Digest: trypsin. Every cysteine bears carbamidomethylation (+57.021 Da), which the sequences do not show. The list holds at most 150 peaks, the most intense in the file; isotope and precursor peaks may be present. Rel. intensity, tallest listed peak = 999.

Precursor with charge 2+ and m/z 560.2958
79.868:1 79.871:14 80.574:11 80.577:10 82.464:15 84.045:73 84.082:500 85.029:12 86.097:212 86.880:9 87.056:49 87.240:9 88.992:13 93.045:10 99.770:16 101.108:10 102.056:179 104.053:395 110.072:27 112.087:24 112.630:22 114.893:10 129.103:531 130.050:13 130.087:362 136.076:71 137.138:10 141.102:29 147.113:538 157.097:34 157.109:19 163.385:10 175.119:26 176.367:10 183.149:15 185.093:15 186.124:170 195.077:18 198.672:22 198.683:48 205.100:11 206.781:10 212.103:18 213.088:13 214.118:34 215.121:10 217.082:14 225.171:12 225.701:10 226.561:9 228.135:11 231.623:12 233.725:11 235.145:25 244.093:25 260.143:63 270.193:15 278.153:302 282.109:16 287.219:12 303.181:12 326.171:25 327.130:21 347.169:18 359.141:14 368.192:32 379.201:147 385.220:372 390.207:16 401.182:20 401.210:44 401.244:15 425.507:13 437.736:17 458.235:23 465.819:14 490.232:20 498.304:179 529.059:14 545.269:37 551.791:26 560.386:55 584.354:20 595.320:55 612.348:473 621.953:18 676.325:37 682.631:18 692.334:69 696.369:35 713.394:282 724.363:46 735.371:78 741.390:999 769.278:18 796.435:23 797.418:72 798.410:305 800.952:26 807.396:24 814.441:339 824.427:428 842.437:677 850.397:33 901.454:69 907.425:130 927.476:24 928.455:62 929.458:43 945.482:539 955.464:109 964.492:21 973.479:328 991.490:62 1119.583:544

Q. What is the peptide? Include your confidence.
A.
1. RLDINETMK, 99%

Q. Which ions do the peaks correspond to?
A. 84.045 -> imm. E-H2O, 84.082 -> imm. K-NH3, 86.097 -> imm. L/I, 87.056 -> imm. N, 101.108 -> imm. K, 102.056 -> imm. E, 104.053 -> imm. M, 112.087 -> imm. R-NH3, 129.103 -> y1-H2O, 130.087 -> y1-NH3, 147.113 -> y1, 228.135 -> IN internal, 244.093 -> NE internal, 260.143 -> y2-H2O, 270.193 -> b2, 278.153 -> y2, 368.192 -> y6++, 379.201 -> y3, 385.220 -> b3, 490.232 -> y4-H2O, 498.304 -> b4, 584.354 -> a5, 595.320 -> b5-NH3, 612.348 -> b5, 713.394 -> a6, 724.363 -> b6-NH3, 735.371 -> y6, 741.390 -> b6, 814.441 -> a7, 824.427 -> b7-H2O, 842.437 -> b7, 850.397 -> y7, 945.482 -> a8, 955.464 -> b8-H2O, 973.479 -> b8, 1119.583 -> parent

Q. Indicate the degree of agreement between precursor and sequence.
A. A theoretical m/z of 560.2950 puts the error at +1.5 ppm.

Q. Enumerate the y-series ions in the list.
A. y1, y2, y3, y6 and y7.